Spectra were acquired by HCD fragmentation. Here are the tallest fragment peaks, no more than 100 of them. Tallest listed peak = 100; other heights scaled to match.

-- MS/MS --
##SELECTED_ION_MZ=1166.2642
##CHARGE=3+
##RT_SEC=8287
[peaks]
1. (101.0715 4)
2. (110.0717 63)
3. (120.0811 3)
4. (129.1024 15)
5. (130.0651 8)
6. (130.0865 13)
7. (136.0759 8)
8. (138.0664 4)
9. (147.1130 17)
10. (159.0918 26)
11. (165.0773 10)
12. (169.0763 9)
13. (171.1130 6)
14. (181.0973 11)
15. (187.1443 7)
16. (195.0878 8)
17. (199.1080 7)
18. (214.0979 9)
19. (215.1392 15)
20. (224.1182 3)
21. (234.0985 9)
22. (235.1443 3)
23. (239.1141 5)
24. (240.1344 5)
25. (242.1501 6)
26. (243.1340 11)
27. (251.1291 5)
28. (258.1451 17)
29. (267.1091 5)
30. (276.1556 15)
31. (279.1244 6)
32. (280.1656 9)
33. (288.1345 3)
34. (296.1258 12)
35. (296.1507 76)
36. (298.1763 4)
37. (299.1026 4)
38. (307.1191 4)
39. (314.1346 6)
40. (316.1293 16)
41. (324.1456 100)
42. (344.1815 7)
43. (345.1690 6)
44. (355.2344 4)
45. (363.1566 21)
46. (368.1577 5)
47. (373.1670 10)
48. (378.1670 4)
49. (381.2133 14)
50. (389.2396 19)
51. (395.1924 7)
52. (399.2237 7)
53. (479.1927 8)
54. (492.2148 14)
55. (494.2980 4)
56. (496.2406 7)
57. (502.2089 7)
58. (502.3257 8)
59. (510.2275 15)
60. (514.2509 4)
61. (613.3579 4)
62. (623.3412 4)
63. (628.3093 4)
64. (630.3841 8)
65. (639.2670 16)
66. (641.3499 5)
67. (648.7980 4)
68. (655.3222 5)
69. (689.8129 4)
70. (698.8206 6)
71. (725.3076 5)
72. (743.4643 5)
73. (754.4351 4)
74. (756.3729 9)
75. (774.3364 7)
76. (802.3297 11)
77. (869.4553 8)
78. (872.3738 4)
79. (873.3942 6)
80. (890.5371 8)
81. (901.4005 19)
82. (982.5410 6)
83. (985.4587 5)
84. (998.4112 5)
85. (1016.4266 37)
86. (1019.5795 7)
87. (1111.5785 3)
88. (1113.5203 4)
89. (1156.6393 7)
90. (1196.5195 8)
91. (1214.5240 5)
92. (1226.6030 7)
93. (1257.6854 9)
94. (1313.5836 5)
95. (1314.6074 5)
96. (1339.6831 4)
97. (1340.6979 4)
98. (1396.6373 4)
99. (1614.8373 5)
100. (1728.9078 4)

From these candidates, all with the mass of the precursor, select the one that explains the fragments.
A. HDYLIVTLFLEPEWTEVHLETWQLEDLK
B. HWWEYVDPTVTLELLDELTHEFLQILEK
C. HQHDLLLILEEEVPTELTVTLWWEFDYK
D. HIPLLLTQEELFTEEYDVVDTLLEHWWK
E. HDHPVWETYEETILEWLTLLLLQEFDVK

B, i.e. HWWEYVDPTVTLELLDELTHEFLQILEK. For the b and y ions, the match counts are 1 for A, 19 for B, 1 for C, 2 for D and 2 for E.

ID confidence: secure
Peak identities: {"101.0715": "imm Q", "110.0717": "imm H", "120.0811": "imm F", "129.1024": "y1-H2O", "130.0865": "y1-NH3", "136.0759": "imm Y", "147.1130": "y1", "159.0918": "imm W", "171.1130": "internal PT-CO", "181.0973": "internal PT-H2O", "187.1443": "internal TL-CO", "199.1080": "internal PT", "215.1392": "internal TL", "239.1141": "internal TH", "242.1501": "internal LQ", "243.1340": "internal LE", "258.1451": "y2-H2O", "267.1091": "internal HE", "276.1556": "y2", "280.1656": "internal PTV-H2O", "288.1345": "internal WE-CO", "296.1258": "internal DPT-H2O", "296.1507": "a2", "298.1763": "internal PTV", "314.1346": "internal DPT", "316.1293": "internal WE", "324.1456": "b2", "344.1815": "internal TLE", "345.1690": "internal WW-CO", "355.2344": "internal LQI", "368.1577": "internal THE", "373.1670": "internal WW", "378.1670": "internal YVD", "389.2396": "y3", "399.2237": "internal PTVT", "479.1927": "internal WEY", "492.2148": "b3-H2O", "502.2089": "internal WWE", "502.3257": "y4", "510.2275": "b3", "613.3579": "y5-NH3", "630.3841": "y5", "639.2670": "b4", "641.3499": "internal PTVTLE", "698.8206": "b11-H2O++", "743.4643": "y6", "774.3364": "a5", "802.3297": "b5", "890.5371": "y7", "901.4005": "b6", "998.4112": "b7-H2O", "1016.4266": "b7", "1019.5795": "y8", "1156.6393": "y9", "1196.5195": "b9-H2O", "1214.5240": "b9", "1257.6854": "y10", "1313.5836": "b10", "1396.6373": "b11-H2O", "1614.8373": "y13"}